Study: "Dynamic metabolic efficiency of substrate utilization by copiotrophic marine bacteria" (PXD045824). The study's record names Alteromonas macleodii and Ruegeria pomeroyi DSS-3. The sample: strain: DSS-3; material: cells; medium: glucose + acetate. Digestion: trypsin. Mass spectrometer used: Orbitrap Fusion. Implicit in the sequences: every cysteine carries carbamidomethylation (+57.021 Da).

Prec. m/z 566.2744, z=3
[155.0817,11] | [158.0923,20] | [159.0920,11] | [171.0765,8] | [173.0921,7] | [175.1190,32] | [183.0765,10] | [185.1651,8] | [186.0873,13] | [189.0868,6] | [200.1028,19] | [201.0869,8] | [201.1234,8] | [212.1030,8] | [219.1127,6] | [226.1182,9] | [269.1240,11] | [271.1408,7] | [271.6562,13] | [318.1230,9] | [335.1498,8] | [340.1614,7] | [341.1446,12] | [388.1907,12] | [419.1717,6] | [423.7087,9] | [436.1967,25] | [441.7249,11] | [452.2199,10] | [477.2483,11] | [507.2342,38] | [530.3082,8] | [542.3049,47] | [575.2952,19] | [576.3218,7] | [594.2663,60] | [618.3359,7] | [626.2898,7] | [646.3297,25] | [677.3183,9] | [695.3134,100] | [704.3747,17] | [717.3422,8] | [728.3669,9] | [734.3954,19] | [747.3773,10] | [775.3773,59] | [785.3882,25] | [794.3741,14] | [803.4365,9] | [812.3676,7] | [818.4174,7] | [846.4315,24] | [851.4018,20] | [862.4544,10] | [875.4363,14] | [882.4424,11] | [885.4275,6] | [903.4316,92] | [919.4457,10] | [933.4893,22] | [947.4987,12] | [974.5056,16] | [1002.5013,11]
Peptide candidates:
* RPYSAAEAGVTSATCR (prob. 0.99)
Molecular formula: C69H113N23O25S
Theoretical neutral mass: 1695.7999 Da
Error: +0.9 ppm
Matched intensity: 61%
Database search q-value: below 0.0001
Observed mass: 1695.801 Da
Residues the ladder does not order: R1-A5
Peak annotations:
[155.0817,11] "int(AT-H2O)" | [158.0923,20] "y1-NH3" | [159.0920,11] "unknown" | [171.0765,8] "int(TS-H2O)" | [173.0921,7] "int(AT)" | [175.1190,32] "y1" | [183.0765,10] "int(AE-H2O)" | [185.1651,8] "unknown" | [186.0873,13] "unknown" | [189.0868,6] "int(TS)" | [200.1028,19] "unknown" | [201.0869,8] "int(AE)" | [201.1234,8] "int(VT)" | [212.1030,8] "unknown" | [219.1127,6] "unknown" | [226.1182,9] "unknown" | [269.1240,11] "unknown" | [271.1408,7] "unknown" | [271.6562,13] "unknown" | [318.1230,9] "y2-NH3" | [335.1498,8] "y2" | [340.1614,7] "unknown" | [341.1446,12] "unknown" | [388.1907,12] "b7^2" | [419.1717,6] "y3-NH3" | [423.7087,9] "b8^2" | [436.1967,25] "y3" | [441.7249,11] "unknown" | [452.2199,10] "b9^2" | [477.2483,11] "unknown" | [507.2342,38] "y4" | [530.3082,8] "unknown" | [542.3049,47] "unknown" | [575.2952,19] "b5" | [576.3218,7] "unknown" | [594.2663,60] "y5" | [618.3359,7] "a6" | [626.2898,7] "unknown" | [646.3297,25] "b6" | [677.3183,9] "unknown" | [695.3134,100] "y6" | [704.3747,17] "unknown" | [717.3422,8] "unknown" | [728.3669,9] "unknown" | [734.3954,19] "unknown" | [747.3773,10] "a7" | [775.3773,59] "b7" | [785.3882,25] "unknown" | [794.3741,14] "unknown" | [803.4365,9] "unknown" | [812.3676,7] "unknown" | [818.4174,7] "unknown" | [846.4315,24] "unknown" | [851.4018,20] "y8" | [862.4544,10] "unknown" | [875.4363,14] "a9" | [882.4424,11] "unknown" | [885.4275,6] "b9-H2O" | [903.4316,92] "b9" | [919.4457,10] "unknown" | [933.4893,22] "unknown" | [947.4987,12] "unknown" | [974.5056,16] "a10" | [1002.5013,11] "b10"
Looks chimeric with: GTTGHATWPGGEPQAAR [z=3] - y5 542.30, b7 626.29, y7 728.37, y8 785.39, b8 812.37, y9 882.44